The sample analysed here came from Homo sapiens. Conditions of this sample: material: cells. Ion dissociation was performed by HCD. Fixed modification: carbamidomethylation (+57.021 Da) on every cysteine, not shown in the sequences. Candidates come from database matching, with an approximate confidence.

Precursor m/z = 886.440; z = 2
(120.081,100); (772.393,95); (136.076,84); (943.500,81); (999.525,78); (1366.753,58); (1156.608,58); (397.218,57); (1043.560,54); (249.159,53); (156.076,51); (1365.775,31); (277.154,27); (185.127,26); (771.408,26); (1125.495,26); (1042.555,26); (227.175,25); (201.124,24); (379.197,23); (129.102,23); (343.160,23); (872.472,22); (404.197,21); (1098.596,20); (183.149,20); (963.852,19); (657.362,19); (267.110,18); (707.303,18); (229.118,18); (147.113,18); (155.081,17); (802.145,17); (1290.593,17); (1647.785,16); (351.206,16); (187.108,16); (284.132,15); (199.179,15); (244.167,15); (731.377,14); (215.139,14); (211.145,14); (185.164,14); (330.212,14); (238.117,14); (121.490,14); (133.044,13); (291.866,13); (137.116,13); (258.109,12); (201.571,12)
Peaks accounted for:
ion	m/z
immonium F	120.081
y1	156.076
y2-NH3	267.110
y2	284.132
NDL internal	343.160
y3	397.218
y5	657.362
y6	771.408
y7	872.472
y8	943.500
y9	1042.555
y9 13C	1043.560
y10	1156.608
Assignment: ASNNDLNVATNFLLQH selected as M+1 (prob. 0.60) / ASNN[+0.9840]DLNVATNFLLQH (prob. 0.15) / ASN[+0.9840]NDLNVATNFLLQH (prob. 0.15)
Observed mass: 1770.865 Da (M+1 peak)